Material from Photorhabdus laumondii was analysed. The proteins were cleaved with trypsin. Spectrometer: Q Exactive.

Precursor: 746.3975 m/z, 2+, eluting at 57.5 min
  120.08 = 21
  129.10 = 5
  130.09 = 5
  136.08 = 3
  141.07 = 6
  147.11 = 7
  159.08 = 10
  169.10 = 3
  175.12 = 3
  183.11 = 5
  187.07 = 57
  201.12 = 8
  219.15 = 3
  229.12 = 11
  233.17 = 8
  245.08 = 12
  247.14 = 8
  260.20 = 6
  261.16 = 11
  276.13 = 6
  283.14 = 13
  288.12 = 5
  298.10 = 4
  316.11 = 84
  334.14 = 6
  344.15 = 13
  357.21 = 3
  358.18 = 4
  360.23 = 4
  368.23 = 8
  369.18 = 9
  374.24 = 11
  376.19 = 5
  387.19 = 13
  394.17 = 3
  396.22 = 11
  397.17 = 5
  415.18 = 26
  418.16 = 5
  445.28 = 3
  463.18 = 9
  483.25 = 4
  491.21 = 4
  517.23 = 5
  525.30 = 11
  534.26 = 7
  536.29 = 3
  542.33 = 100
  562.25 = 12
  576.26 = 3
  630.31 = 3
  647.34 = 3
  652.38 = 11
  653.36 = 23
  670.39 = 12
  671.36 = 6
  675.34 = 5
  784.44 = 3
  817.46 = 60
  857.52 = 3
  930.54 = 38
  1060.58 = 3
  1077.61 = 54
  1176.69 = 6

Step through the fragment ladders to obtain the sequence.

The 2+ precursor ion, m/z 746.3975, has neutral mass 1490.780 Da.

y series | from C-terminus | start H2O + H+ (19.018):
y1 147.11: +128.09 = K
y2 260.20: +113.09 = L/I
y3 374.24: +114.04 = N
y4 445.28: +71.04 = A
y5 542.33: +97.05 = P
y6 670.39: +128.06 = Q
y7 817.46: +147.07 = F
y8 930.54: +113.08 = L/I
y9 1077.61: +147.07 = F
y10 1176.69: +99.08 = V
Last y ion to MH+: 315.10 = residues not identified by this step

From a start of one proton (1.007), the b ions read from the N-terminal end:
b(n) 187.07: +186.06 = maybe W, or A + D, or E + G; order not shown
b(n) 316.11: +129.04 = E
b(n) 415.18: +99.07 = V
b(n) 562.25: +147.07 = F
b(n) 675.34: +113.09 = L/I

These singly charged ions give only part of the sequence: [186.06]EVFLFQPANLK. L is written for L/I.

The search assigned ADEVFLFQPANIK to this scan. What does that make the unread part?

Gap 186.06 -> AD (186.064)
Whole peptide: calculated 1490.777 Da, measured 1490.780.

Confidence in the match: 0.99
Fragment ions: 147.11 (y1), 260.20 (y2), 374.24 (y3), 445.28 (y4), 542.33 (y5), 670.39 (y6), 817.46 (y7), 930.54 (y8), 1077.61 (y9), 1176.69 (y10), 653.36 (y11++), 187.07 (b2), 316.11 (b3), 415.18 (b4), 562.25 (b5), 675.34 (b6), 129.10 (y1-H2O), 130.09 (y1-NH3), 357.21 (y3-NH3), 525.30 (y5-NH3), 1060.58 (y9-NH3), 298.10 (b3-H2O), 397.17 (b4-H2O), 159.08 (a2), 288.12 (a3), 387.19 (a4), 534.26 (a5), 647.34 (a6), 169.10 (PA internal), 201.12 (EV-CO internal), 219.15 (VF-CO internal), 229.12 (EV internal), 233.17 (FL-CO internal), 245.08 (DE internal), 247.14 (VF internal), 261.16 (FL internal), 276.13 (FQ internal), 283.14 (PAN internal), 344.15 (DEV internal), 358.18 (EVF-H2O internal), 360.23 (VFL internal), 376.19 (EVF internal), 396.22 (PANI internal), 491.21 (DEVF internal), 536.29 (FLFQ internal), 120.08 (imm(F))